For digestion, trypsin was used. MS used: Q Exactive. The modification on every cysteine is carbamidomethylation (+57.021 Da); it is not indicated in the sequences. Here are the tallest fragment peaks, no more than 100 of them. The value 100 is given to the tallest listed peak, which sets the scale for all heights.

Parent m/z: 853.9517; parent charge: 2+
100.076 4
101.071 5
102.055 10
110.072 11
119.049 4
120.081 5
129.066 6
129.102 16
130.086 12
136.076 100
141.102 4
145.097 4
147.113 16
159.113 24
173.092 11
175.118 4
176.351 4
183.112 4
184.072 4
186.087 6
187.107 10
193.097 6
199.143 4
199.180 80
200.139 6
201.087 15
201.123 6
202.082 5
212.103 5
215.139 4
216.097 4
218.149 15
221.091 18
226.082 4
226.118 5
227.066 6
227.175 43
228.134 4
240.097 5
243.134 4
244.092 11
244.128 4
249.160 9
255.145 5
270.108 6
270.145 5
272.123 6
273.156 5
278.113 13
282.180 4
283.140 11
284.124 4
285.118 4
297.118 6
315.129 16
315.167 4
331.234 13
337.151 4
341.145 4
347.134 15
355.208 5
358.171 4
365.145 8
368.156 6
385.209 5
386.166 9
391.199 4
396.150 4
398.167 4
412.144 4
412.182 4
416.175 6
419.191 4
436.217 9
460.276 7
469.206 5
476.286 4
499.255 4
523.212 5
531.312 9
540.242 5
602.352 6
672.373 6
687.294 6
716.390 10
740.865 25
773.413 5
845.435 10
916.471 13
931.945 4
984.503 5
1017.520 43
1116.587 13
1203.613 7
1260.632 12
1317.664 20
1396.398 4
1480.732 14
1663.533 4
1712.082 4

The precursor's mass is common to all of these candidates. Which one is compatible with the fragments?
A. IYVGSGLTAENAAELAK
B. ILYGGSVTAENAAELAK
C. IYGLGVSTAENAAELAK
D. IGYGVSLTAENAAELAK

Selected: B, ILYGGSVTAENAAELAK. Matched b and y ions per candidate: 10 for A, 17 for B, 12 for C and 11 for D.

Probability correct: 0.99
Interpreted peaks:
147.113,y1
218.149,y2
331.234,y3
460.276,y4
531.312,y5
602.352,y6
716.390,y7
845.435,y8
916.471,y9
1017.520,y10
1116.587,y11
1203.613,y12
1260.632,y13
1317.664,y14
1480.732,y15
740.865,y15++
227.175,b2
129.102,y1-H2O
130.086,y1-NH3
200.139,y2-H2O
201.123,y2-NH3
672.373,b7-H2O
773.413,b8-H2O
199.180,a2
145.097,internal TA-CO
159.113,internal SV-CO
173.092,internal TA
184.072,internal GGS-H2O
186.087,internal NA
187.107,internal SV
193.097,internal YG-CO
201.087,internal AE
202.082,internal GGS
215.139,internal EL-CO
216.097,internal EN-CO
221.091,internal YG
226.082,internal EN-H2O
226.118,internal GSV-H2O
243.134,internal EL
244.092,internal EN
244.128,internal GSV
272.123,internal AAE
278.113,internal YGG
297.118,internal AEN-H2O
315.129,internal AEN
365.145,internal YGGS
385.209,internal AAEL
386.166,internal AENA
391.199,internal LYGG
416.175,internal TAEN
102.055,imm E
136.076,imm Y